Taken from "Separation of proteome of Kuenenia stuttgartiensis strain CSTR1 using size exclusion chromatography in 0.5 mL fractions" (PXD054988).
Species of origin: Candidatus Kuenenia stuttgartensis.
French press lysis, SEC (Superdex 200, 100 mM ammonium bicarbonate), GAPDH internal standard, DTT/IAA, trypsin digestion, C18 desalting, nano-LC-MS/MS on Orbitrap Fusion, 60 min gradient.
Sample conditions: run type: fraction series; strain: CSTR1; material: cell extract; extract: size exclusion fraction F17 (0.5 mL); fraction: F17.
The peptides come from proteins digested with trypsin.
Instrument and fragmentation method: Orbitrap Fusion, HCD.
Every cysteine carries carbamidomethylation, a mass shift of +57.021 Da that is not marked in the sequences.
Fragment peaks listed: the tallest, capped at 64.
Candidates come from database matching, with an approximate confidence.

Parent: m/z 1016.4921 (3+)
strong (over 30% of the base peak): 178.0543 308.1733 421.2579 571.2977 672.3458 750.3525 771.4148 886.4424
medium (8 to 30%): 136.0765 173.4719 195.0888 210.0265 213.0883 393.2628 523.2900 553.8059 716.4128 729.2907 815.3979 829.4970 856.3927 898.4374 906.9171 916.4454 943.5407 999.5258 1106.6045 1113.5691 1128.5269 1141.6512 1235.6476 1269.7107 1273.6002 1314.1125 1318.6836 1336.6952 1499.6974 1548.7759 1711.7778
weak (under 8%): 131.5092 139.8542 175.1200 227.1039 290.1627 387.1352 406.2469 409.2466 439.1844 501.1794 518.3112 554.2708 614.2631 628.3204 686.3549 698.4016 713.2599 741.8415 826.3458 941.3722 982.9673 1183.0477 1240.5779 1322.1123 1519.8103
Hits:
1. HGIIPPTINYETPDPECNLDVTPNNAR (high)
Modifications: only the fixed ones
Chemical formula: C131H203N37O45S
Theoretical neutral mass: 3046.4454 Da
Mass error: +3.0 ppm
Taxon: Kuenenia stuttgartiensis
Neutral mass: 3046.454 Da
Order taken from the database: H1-G2, P6-T7, P13-D14, P15-E16, P23-A26
Fragment annotation:
| m/z | ion |
|---|---|
| 136.0765 | immonium Y |
| 175.1200 | y1 |
| 195.0888 | b2 |
| 213.0883 | int(PD) |
| 227.1039 | int(PE) |
| 290.1627 | b3-H2O |
| 308.1733 | b3 |
| 387.1352 | int(PEC) |
| 393.2628 | a4 |
| 406.2469 | b8-H2O^2 |
| 409.2466 | int(IPPT) |
| 421.2579 | b4 |
| 439.1844 | int(PDPE) |
| 501.1794 | int(PECN) |
| 518.3112 | b5 |
| 523.2900 | int(PPTIN) |
| 553.8059 | b10^2 |
| 554.2708 | y5-NH3 |
| 571.2977 | y5 |
| 614.2631 | int(PECNL) |
| 672.3458 | y6 |
| 686.3549 | int(PPTINY) |
| 698.4016 | b7-H2O |
| 713.2599 | int(PDPECN) |
| 716.4128 | b7 |
| 729.2907 | int(PECNLD) |
| 741.8415 | y13-NH3^2 |
| 750.3525 | y13^2 |
| 771.4148 | y7 |
| 829.4970 | b8 |
| 856.3927 | y15^2 |
| 886.4424 | y8 |
| 906.9171 | y16^2 |
| 943.5407 | b9 |
| 999.5258 | y9 |
| 1106.6045 | b10 |
| 1113.5691 | y10 |
| 1235.6476 | b11 |
| 1273.6002 | y11 |
| 1314.1125 | y23^2 |
| 1318.6836 | b12-H2O |
| 1336.6952 | b12 |
| 1499.6974 | y13 |
| 1548.7759 | b14 |
| 1711.7778 | y15 |